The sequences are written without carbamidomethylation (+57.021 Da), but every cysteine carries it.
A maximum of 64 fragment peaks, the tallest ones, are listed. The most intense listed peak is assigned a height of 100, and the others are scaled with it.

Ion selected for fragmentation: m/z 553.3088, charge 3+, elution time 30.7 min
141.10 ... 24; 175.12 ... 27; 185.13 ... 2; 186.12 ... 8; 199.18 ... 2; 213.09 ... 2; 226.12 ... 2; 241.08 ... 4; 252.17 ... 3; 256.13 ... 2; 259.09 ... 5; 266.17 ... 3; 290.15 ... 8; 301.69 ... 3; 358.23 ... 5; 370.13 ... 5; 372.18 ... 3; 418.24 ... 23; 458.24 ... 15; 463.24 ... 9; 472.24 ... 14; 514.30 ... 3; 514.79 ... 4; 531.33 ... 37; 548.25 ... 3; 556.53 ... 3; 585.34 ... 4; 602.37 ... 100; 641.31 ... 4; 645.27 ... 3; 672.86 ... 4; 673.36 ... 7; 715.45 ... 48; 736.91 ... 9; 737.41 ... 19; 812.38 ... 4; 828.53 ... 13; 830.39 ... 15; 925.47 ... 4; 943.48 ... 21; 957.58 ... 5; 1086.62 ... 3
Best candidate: KGCLWANLLARIDK (speculative); KGCLWALNLARIDK (speculative)
The order of two neighbouring residues is in doubt.
Marked peaks for the first candidate: 602.37 y5; 715.45 y6; 531.33 y4; 943.48 b8; 472.24 b8++; 828.53 y7; 736.91 y12++; 463.24 b8-H2O++; 186.12 b2; 358.23 y6++; 925.47 b8-H2O; 585.34 y5-NH3; 301.69 y5++; 266.17 y4++; 514.30 y4-NH3; 185.13 int(LA)

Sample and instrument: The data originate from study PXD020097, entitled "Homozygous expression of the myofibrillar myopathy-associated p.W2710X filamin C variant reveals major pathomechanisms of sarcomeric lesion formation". The sample was prepared from Mus musculus. The study examines homozygous knock-in mice carrying the myofibrillar myopathy-associated filamin C p.W2711X truncation to uncover mechanisms of sarcomeric lesion formation. Type I and type II fibers were laser-microdissected from soleus muscle of homozygous and wild-type mice and compared by label-free spectral-counting proteomics. enzyme=trypsin. The peptides were measured on Q Exactive.